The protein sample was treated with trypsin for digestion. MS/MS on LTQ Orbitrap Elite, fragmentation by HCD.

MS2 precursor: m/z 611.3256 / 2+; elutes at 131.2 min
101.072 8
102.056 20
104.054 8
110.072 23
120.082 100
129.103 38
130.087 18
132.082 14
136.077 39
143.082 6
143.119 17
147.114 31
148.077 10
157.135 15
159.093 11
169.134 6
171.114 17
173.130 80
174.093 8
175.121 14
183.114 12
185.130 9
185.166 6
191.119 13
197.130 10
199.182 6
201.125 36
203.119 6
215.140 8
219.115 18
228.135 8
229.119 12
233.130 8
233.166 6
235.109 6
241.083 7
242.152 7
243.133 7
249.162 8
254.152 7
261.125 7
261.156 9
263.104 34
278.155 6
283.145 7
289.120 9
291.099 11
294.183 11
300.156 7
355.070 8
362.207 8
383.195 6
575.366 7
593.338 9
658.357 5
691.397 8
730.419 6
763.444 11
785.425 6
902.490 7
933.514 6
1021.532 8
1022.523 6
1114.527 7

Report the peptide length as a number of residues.
Its length is 11 residues.

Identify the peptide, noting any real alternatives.
- SLEEGLADIFK: confident

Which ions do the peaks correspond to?
* 120.082 = imm F
* 173.130 = a2
* 129.103 = y1-H2O
* 201.125 = b2
* 147.114 = y1
* 102.056 = imm E
* 130.087 = y1-NH3
* 183.114 = b2-H2O
* 294.183 = y2
* 763.444 = y7
* 593.338 = y5
* 1021.532 = y9
* 300.156 = int EGL
* 242.152 = int GLA

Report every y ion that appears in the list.
y1, y2, y5, y7 and y9.

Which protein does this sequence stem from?
Oxidant-induced cell-cycle arrest protein 5 (CAALFM_C300270CA, Q5A7M4), residues 258 to 268.

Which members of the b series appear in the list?
b2.

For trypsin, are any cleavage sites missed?
Missed sites: 0.